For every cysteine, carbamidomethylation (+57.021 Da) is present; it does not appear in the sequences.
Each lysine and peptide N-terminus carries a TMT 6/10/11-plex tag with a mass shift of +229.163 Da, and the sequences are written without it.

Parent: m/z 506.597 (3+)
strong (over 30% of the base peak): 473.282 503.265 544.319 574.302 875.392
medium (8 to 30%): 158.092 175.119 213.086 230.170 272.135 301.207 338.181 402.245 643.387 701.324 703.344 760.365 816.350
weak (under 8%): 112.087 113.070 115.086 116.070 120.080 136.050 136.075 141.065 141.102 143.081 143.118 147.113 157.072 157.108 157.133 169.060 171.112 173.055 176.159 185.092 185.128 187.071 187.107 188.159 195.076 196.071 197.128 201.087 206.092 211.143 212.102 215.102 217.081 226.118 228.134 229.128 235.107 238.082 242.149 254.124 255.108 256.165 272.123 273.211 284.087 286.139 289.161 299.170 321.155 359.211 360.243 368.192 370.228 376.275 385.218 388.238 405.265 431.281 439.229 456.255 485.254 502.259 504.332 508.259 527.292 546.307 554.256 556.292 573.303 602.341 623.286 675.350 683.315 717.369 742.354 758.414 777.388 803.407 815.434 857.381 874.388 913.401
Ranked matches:
1. ASDAEGDVAALNR (confident)
Modifications: only the fixed ones; Share of listed intensity explained: 75%; Backbone bonds with an ion: 12 of 12; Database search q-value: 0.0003; Taxon: Homo sapiens
Peak assignments:
112.087: imm. R-NH3
115.086: internal AA-CO
143.081: internal AA
143.118: internal VA-CO
157.108: y1-H2O
157.133: internal AL-CO
158.092: y1-NH3
171.112: internal VA
173.055: internal GD
175.119: y1
185.128: internal AL
187.071: internal DA
187.107: internal DV-CO
201.087: internal AE
215.102: internal DV
228.134: internal LN
230.170: whole tag
242.149: internal VAA
256.165: internal AAL
272.123: internal GDV
272.135: y2-NH3
273.211: a1
286.139: internal DVA
289.161: y2
299.170: internal ALN
301.207: b1
360.243: a2
370.228: b2-H2O
385.218: y3-NH3
388.238: b2
402.245: y3
456.255: y4-NH3
473.282: y4
485.254: b3-H2O
503.265: b3
508.259: y10++
527.292: y5-NH3
544.319: y5
546.307: a4
556.292: b4-H2O
574.302: b4
643.387: y6
675.350: a5
703.344: b5
742.354: b6-H2O
758.414: y7
760.365: b6
815.434: y8
857.381: b7-H2O
875.392: b7

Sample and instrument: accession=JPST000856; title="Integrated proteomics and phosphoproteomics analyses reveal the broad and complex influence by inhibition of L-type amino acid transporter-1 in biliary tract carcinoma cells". The sample was sourced from Homo sapiens. Sample details: strain: KKU-100; material: biliary tract cancer cells; extract: whole proteome. The digest was prepared with trypsin. The mass spectrometer was Q Exactive.